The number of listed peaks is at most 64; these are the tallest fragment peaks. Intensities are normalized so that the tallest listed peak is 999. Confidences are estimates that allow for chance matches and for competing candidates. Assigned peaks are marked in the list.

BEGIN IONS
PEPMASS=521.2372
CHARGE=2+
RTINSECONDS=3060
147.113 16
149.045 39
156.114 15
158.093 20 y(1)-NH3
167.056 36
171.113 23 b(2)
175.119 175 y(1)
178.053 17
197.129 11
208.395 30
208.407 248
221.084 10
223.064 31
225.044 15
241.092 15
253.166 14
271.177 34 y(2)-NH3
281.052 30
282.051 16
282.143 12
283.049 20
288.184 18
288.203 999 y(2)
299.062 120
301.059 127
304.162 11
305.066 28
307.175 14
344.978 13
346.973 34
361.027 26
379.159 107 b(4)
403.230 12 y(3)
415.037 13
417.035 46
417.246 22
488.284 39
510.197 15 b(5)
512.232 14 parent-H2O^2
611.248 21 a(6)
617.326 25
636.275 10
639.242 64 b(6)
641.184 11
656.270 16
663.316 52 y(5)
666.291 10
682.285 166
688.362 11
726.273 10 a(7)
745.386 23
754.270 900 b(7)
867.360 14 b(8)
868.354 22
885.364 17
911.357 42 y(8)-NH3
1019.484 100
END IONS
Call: LGADMEDLR, carrying a sodium ion in place of a proton (+21.982 Da) at an undetermined site
Probability correct: 90%
Next best: none
Source protein: Apolipoprotein E (Apoe, P08226) | Organism: Mus musculus

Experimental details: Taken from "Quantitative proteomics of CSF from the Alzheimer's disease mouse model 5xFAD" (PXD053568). The origin of the sample is Mus musculus. Recorded for this sample: material: cerebrospinal fluid. Peptides were generated by digestion with trypsin. The mass spectrometer used was Q Exactive HF, with HCD as the fragmentation method.